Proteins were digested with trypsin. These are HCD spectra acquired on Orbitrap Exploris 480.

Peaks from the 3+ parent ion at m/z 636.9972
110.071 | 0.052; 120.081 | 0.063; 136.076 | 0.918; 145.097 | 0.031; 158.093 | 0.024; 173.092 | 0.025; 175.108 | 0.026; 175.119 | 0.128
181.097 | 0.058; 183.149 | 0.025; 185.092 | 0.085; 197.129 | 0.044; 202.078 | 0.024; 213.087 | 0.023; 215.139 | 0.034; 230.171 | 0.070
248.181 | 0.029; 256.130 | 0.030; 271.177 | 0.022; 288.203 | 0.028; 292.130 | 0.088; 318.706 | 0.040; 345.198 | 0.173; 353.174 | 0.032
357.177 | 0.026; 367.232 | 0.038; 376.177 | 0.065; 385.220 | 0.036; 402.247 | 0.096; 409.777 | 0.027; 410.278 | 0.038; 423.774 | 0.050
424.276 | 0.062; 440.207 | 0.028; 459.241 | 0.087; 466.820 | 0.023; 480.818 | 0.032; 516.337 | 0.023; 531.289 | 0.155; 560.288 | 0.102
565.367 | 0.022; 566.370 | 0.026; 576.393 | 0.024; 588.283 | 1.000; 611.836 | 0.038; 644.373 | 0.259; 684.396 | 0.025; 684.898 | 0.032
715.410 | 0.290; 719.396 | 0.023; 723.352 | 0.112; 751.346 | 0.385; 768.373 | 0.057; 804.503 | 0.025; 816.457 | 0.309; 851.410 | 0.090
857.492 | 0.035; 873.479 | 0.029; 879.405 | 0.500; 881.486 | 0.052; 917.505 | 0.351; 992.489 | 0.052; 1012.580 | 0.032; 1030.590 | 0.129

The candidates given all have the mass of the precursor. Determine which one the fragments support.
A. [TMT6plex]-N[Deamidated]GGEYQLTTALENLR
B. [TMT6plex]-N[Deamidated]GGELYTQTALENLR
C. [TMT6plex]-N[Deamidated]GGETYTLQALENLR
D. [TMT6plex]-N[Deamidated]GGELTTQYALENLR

Answer: A ([TMT6plex]-N[Deamidated]GGEYQLTTALENLR). b and y ions matched: 15 for A, 10 for B, 9 for C and 9 for D.

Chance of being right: 99%
Ion assignments: Imm-Y (136.076), int. TA-CO (145.097), y1-NH3 (158.093), int. TA (173.092), y1 (175.119), int. LT-H2O (197.129), int. LT (215.139), intact tag (230.171), y2-NH3 (271.177), y2 (288.203), int. YQ (292.130), b1 (345.198), int. LEN (357.177), y3-NH3 (385.220), y3 (402.247), b3 (459.241), y4 (531.289), a4 (560.288), b4 (588.283), y5 (644.373), y6 (715.410), a5 (723.352), b5 (751.346), y7 (816.457), a6 (851.410), b6 (879.405), y8 (917.505), b7 (992.489), y9-H2O (1012.580), y9 (1030.590)